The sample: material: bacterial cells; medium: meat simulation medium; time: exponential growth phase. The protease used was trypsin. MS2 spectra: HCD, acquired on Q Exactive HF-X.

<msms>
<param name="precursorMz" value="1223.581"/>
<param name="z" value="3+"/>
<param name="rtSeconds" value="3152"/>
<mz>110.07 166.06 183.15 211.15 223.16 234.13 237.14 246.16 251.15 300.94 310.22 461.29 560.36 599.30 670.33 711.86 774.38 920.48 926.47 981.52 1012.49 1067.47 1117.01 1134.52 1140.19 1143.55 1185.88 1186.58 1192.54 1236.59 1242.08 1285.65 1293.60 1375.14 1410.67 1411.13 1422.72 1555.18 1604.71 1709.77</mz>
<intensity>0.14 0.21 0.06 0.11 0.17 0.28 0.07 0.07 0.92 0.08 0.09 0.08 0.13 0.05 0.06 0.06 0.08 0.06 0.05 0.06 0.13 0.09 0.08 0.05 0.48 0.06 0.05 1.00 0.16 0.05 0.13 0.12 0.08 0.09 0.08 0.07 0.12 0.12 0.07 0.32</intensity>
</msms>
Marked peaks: 246.16 y2, 774.38 y7, 1186.58 y11, 1285.65 y12, 1422.72 y13, 711.86 y13^2, 926.47 y17^2, 1012.49 y19^2, 1143.55 y21^2, 1236.59 y23^2, 1293.60 y24^2, 1375.14 y25^2, 1410.67 y26^2, 1555.18 y28^2, 1604.71 y29^2, 1709.77 y31^2, 1140.19 y31^3, 1185.88 y32^3, 251.15 b2, 461.29 b4, 560.36 b5, 920.48 b8, 599.30 b10^2, 1192.54 b21^2, 1242.08 b22^2, 1134.52 y21-18^2, 223.16 a2, 183.15 internal PL-28, 211.15 internal PL, 237.14 internal VH, 310.22 internal PLV, 670.33 internal PLVC(+57.02)EA, 110.07 immonium H
Rank 1: LHPLVC(+57.02)EAYNADFDGDQMAVHVPLSDEAQAEAR - 90%
Monoisotopic mass: 3667.6671 Da
Intensity explained: 86%
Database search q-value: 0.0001
Neutral mass: 3667.721 Da
Order not shown by the fragments: P3-L4, C6-E7, A11-D12, F13-D14, G15-D16, Q17-V20, P23-D26, E27-E31, A32-R33